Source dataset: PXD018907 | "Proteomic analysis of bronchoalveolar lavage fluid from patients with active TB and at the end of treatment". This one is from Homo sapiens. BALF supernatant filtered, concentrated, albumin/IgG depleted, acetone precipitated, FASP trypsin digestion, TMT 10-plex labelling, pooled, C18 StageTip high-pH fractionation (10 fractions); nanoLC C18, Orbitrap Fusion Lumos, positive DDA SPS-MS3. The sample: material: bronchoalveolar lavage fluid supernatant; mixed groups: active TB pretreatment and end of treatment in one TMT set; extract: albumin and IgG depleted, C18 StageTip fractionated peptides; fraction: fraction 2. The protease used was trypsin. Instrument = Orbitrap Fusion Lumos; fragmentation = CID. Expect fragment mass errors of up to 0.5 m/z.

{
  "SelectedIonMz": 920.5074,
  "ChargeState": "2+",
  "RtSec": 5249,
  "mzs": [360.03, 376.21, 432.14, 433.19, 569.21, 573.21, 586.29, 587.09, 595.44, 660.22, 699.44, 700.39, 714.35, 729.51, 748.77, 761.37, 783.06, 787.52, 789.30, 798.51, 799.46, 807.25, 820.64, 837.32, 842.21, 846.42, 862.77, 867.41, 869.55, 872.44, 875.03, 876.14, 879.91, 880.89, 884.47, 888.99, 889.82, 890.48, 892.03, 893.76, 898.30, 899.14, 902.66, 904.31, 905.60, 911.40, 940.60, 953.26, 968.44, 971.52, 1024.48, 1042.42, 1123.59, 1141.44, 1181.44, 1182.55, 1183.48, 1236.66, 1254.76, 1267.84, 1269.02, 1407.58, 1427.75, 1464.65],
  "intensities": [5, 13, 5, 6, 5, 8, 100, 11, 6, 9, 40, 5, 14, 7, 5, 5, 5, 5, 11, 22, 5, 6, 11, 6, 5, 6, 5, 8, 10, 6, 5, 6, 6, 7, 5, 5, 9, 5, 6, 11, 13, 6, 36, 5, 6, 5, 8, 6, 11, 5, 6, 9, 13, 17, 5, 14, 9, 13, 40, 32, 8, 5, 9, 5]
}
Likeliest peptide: ELGIC[Carbamidomethyl]PDDAAVIPIK[TMT6plex] (confident, 99%)
Mods: carbamidomethylation on C5 and a TMT 6/10/11-plex tag on K15; Theoretical neutral mass: 1839.0015 Da; Share of listed intensity explained: 48%; Species: Homo sapiens; Measured neutral mass: 1839.000 Da; Residues the ladder does not order: E1-I4, P6-D8, P13-I14
Fragment annotation: y1 376.21 | b5 573.21 | y3 586.29 | y4 699.44 | y4 isotope 700.39 | y11 2+ 714.35 | y5 798.51 | y6 869.55 | y7 940.60 | b9-H2O 953.26 | b10-H2O 1024.48 | b10 1042.42 | b11-H2O 1123.59 | b11 1141.44 | b12-H2O 1236.66 | y10 1267.84 | y10 isotope 1269.02 | y11 1427.75 | b14 1464.65